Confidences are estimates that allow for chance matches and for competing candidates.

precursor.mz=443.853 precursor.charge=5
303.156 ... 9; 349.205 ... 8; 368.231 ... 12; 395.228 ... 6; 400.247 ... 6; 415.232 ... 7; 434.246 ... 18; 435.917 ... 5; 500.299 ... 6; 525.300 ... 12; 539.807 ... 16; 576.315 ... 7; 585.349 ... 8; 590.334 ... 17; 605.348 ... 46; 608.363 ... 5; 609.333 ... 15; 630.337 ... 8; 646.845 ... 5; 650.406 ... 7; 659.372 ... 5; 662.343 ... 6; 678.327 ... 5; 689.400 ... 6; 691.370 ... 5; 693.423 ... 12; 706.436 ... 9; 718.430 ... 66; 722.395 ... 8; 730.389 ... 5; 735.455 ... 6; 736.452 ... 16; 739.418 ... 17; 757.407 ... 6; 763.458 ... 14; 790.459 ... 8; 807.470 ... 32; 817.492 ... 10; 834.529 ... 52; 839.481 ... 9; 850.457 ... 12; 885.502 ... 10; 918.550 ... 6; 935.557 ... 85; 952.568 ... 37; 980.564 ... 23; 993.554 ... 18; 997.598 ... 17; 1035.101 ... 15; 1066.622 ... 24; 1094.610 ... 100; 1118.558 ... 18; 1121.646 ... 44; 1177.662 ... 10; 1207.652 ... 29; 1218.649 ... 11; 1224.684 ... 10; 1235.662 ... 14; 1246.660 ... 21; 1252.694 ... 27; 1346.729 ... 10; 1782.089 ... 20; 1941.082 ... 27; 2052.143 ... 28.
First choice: SKRNPRQINWTVLYRRK [99%]
Molecular formula: C98H163N35O24 | Calculated monoisotopic mass: 2214.2610 Da | Backbone bonds with an ion: 7 of 16 | Species: Homo sapiens | Observed mass: 2214.229 Da | Stretches of unproven order: S1-R6, L13-K17
Explained peaks: b9 (1094.610); y7 (935.557); y5-NH3 (718.430); y6 (834.529); y4-NH3 (605.348); y8 (1121.646); a8 (952.568); b16-NH3 (2052.143); a9 (1066.622); b8 (980.564); b7²⁺ (434.246); b6 (739.418); y9-H2O²⁺ (609.333); b7-NH3 (850.457); y5²⁺ (368.231); y9-NH3 (1218.649); y6-NH3 (817.492); b6-NH3 (722.395); y7-NH3 (918.550); y5 (735.455); y11-NH3²⁺ (730.389); b11²⁺ (691.370)

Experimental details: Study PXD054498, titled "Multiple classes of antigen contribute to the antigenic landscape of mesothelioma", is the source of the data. Source species: Homo sapiens. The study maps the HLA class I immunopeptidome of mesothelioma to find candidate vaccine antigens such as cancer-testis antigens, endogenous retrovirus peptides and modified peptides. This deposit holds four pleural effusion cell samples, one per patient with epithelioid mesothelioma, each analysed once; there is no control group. Sample conditions: material: pleural effusion cells; clinical group: epithelioid malignant pleural mesothelioma; extract: HLA class I peptides (W6/32 immunoprecipitation). A protease was not used on the sample before the peptides were measured. Instrument | Bruker Daltonics timsTOF series.